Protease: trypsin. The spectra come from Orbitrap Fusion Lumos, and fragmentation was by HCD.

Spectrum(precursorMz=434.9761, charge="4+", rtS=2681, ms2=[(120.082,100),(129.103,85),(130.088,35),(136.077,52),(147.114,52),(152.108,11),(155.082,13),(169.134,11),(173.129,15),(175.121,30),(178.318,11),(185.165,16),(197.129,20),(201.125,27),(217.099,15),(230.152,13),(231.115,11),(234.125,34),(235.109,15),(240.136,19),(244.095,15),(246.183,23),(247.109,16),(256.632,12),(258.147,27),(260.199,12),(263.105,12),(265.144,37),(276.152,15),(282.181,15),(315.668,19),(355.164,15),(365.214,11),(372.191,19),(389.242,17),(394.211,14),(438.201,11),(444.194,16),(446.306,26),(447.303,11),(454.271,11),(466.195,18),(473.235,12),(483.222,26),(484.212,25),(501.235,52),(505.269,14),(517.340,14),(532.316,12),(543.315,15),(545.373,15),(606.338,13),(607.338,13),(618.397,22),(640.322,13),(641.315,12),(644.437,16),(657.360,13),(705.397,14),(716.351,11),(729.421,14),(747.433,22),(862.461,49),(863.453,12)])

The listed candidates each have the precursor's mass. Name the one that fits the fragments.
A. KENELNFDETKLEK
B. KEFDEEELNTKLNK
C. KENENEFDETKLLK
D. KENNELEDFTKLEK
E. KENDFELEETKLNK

Option A, KENELNFDETKLEK. Ion matches (b and y): 9 for A, 2 for B, 5 for C, 7 for D and 3 for E.

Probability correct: 99%
Labelled peaks: [(120.082, "immonium F"), (129.103, "y1-H2O"), (147.114, "y1"), (501.235, "b4"), (862.461, "y7"), (130.088, "y1-NH3"), (258.147, "b2"), (483.222, "b4-H2O"), (484.212, "b4-NH3"), (747.433, "y6"), (372.191, "b3"), (240.136, "b2-H2O"), (389.242, "y3"), (355.164, "b3-NH3"), (729.421, "y6-H2O"), (517.340, "y4"), (505.269, "y8(2+)"), (230.152, "a2"), (365.214, "y6-H2O(2+)")]